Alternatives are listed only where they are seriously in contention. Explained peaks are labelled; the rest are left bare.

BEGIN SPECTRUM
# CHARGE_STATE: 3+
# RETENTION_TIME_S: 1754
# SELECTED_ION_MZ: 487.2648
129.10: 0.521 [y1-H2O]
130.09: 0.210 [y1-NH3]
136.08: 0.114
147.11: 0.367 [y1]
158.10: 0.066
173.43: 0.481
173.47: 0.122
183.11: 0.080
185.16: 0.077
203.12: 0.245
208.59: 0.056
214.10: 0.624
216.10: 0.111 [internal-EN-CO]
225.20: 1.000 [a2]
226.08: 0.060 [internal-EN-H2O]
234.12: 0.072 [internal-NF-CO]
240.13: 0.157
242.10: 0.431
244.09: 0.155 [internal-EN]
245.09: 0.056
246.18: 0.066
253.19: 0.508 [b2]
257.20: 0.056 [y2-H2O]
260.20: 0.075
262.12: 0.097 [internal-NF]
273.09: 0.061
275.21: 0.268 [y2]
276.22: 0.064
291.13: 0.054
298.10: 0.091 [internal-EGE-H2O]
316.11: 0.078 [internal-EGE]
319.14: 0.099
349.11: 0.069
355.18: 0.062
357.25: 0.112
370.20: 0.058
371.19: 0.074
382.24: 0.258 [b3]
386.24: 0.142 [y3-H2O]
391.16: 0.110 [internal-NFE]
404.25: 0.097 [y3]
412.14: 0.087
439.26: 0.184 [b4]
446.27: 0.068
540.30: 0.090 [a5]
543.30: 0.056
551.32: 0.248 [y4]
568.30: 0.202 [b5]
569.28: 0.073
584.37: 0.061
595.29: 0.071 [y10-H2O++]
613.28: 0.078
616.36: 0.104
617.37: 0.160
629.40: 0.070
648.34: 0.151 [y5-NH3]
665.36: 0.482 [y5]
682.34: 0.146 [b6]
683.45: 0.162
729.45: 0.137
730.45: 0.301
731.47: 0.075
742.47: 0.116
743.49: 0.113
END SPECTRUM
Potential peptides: {"(+26)-LLEGENINFEKK": "probable, 90%"}
Calculated mass: 1458.7718 Da
Precursor mass error: +0.5 ppm
Share of listed intensity explained: 54%
Backbone bonds with an ion: 10 of 11
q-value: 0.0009
Precursor neutral mass: 1458.773 Da
Stretches of unproven order: L1-L2

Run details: The origin of the sample is Fusobacterium nucleatum subsp. nucleatum ATCC 23726. Conditions of this sample: strain: ATCC 23726. The peptides result from digestion with trypsin. The spectra come from Orbitrap Fusion, and fragmentation was by HCD.